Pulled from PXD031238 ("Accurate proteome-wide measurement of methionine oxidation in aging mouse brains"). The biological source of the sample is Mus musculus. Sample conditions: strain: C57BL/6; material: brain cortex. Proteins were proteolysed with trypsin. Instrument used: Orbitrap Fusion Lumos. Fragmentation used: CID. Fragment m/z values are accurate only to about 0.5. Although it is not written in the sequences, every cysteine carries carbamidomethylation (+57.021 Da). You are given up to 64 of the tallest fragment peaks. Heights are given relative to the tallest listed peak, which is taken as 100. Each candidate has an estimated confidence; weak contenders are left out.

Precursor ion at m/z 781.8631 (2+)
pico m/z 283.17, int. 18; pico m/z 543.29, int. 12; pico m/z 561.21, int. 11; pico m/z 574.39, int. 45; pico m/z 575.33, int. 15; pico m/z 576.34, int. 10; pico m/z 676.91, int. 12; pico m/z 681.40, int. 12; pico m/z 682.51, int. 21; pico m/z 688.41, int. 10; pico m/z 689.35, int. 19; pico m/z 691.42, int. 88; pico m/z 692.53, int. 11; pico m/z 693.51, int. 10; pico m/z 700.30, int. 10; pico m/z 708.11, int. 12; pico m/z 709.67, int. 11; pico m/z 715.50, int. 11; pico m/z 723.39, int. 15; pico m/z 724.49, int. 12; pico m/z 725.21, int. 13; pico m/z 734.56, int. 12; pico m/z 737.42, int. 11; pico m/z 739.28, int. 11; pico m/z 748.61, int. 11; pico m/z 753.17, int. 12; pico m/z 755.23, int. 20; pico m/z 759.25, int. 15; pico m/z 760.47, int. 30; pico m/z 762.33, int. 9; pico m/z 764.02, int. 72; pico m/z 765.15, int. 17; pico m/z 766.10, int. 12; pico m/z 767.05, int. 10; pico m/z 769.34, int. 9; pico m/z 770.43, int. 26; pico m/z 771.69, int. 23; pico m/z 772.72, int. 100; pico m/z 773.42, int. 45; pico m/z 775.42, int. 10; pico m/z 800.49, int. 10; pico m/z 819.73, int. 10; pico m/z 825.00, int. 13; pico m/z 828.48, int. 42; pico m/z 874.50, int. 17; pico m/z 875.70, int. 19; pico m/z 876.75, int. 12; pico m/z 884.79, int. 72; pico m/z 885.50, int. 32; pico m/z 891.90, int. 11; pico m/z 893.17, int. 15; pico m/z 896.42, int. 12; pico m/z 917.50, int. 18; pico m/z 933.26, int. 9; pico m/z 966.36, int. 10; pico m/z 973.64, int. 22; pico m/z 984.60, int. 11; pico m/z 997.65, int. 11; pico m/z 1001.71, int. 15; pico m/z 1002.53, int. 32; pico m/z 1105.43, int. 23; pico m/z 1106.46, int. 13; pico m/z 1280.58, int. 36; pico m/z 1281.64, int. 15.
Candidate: IVSSASTDLQDYTY - 75%
Neutral mass: 1561.712 Da
Fragment matches: y_2 = 283.17, y_4 = 561.21, y_5 = 689.35, y_7 = 917.50, y_9 = 1105.43, b_9 = 874.50, b_10 = 1002.53, b_12 = 1280.58, y_4-H2O = 543.29, b_10-H2O = 984.60, precursor-H2O++ = 772.72, y_9 isotope = 1106.46, b_12 isotope = 1281.64